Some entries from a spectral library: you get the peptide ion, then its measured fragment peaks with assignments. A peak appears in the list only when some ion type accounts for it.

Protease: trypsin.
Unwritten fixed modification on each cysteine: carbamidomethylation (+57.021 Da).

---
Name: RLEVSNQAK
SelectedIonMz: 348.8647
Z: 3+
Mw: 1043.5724
mass: [84.045, 84.081, 86.097, 102.056, 129.102, 130.087, 147.113, 242.197, 270.192, 328.197, 329.185, 399.236, 443.224, 460.253, 498.303, 530.258, 547.283]
intensity: [207, 262, 961, 55, 141, 83, 60, 72, 352, 47, 51, 999, 48, 74, 134, 61, 419]
ann: ["imm. E-H2O", "imm. K-NH3", "imm. L/I", "imm. E", "y1-H2O", "y1-NH3", "y1", "a2", "b2", "y3-H2O", "y3-NH3", "b3", "y4-NH3", "y4", "b4", "y5-NH3", "y5"]
Assignment confidence: confident

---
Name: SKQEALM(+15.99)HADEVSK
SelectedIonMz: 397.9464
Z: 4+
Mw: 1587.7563
mass: [129.102, 130.087, 147.113, 216.134, 234.145, 393.192, 455.225, 473.236, 523.252, 648.321, 785.375]
intensity: [999, 295, 232, 217, 372, 176, 111, 252, 182, 293, 167]
ann: ["y1-H2O", "y1-NH3", "y1", "b2", "y2", "y7++", "b4-H2O", "b4", "y9++", "y6", "y7"]
Assignment confidence: confident

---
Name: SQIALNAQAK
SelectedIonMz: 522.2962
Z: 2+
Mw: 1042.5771
mass: [84.045, 84.082, 86.097, 129.103, 147.114, 199.072, 216.098, 329.184, 531.286, 644.372, 715.414, 828.494]
intensity: [45, 79, 417, 53, 222, 91, 999, 81, 48, 243, 595, 281]
ann: ["imm. Q-NH3", "imm. K-NH3", "imm. L/I", "y1-H2O", "y1", "b2-NH3", "b2", "b3", "y5", "y6", "y7", "y8"]
Assignment confidence: confident